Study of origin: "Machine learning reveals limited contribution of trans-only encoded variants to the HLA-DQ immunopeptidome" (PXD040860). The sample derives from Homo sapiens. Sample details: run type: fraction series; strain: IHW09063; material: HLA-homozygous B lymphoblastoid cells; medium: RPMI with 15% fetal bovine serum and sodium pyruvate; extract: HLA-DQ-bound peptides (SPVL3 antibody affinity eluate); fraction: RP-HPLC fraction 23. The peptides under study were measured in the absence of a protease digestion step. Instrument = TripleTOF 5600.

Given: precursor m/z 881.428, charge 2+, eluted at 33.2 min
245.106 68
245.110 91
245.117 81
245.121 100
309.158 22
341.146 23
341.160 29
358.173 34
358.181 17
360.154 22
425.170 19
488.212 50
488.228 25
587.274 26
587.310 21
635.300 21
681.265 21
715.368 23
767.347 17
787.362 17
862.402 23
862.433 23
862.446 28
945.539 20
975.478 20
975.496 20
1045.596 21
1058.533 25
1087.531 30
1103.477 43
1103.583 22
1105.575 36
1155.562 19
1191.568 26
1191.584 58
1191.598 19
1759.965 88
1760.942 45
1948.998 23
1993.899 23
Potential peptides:
* FPDQFVQITDPTQPE (99%)
Modifications: none
Formula: C80H116N18O27
Cleavages seen: 8 of 14
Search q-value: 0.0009
Protein match: Carboxypeptidase D (CPD, O75976)
Neutral mass: 1760.841 Da
Order taken from the database: F1-P2, V6-Q7, T9-D10, P11-Q13, P14-E15
Ion assignments: 245.110 = y2, 787.362 = y7, 245.121 = b2, 360.154 = b3, 488.212 = b4, 635.300 = b5, 862.402 = b7, 975.496 = b8, 1191.568 = b10, 1058.533 = b9-H2O, 341.146 = int. PDQ, 587.274 = int. PDQFV